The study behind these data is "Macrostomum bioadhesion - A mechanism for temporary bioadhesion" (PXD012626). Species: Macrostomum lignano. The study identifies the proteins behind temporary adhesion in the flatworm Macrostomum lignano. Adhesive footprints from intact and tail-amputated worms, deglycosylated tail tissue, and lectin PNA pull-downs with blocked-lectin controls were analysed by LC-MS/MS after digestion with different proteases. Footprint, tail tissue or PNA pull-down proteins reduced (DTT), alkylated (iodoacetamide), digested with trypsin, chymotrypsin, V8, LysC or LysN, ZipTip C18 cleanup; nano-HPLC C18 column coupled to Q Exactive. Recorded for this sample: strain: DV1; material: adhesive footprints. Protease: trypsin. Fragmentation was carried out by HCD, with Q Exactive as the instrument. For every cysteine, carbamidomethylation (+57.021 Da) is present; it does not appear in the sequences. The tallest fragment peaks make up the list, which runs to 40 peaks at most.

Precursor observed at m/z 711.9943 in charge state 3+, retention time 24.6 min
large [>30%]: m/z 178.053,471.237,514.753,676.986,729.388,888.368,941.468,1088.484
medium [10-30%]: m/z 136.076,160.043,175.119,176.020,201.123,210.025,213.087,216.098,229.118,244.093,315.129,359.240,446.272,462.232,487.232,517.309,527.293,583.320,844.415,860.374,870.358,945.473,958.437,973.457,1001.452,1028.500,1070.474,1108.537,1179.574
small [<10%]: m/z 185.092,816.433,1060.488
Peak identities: none
Proposed sequence: unidentified
Neutral mass: 2132.961 Da